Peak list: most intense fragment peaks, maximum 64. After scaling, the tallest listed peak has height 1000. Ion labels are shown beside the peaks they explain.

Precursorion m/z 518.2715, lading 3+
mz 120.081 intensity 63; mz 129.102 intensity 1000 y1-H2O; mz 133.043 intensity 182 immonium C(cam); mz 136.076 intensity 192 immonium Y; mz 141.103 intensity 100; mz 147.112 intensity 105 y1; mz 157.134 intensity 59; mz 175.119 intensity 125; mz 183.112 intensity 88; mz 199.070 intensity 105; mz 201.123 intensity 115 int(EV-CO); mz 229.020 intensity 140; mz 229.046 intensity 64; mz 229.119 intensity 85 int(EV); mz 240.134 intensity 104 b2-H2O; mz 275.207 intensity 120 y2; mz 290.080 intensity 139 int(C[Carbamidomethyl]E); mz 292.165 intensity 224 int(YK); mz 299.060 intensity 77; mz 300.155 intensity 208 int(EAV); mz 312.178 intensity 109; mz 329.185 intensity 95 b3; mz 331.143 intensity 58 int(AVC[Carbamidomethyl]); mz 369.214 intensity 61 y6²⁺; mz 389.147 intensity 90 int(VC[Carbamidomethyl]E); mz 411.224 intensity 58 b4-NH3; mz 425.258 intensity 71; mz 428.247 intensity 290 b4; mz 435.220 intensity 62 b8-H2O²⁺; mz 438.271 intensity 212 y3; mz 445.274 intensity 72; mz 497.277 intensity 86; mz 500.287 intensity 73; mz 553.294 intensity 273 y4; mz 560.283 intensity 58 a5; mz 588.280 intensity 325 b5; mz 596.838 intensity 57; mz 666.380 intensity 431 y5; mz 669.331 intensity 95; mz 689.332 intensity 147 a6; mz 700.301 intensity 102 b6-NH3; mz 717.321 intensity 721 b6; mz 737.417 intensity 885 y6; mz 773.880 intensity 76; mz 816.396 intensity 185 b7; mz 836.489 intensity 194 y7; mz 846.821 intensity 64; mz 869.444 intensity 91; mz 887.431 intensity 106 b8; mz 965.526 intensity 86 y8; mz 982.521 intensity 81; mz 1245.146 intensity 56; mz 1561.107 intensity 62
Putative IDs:
1. KEAVC[Carbamidomethyl]EVALDYKK (99%)
Elemental formula: C68H113N17O22S; Monoisotopic mass: 1551.7967 Da; Intensity explained: 79%; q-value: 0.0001; Neutral mass: 1551.793 Da; Residues the ladder does not order: K1-A3

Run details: The sample originates from Homo sapiens. Experimental condition: material: frontal cortex; clinical group: Alzheimer's disease. Protease used: Lys-N. Tandem mass spectra were obtained on Orbitrap Eclipse by means of HCD fragmentation.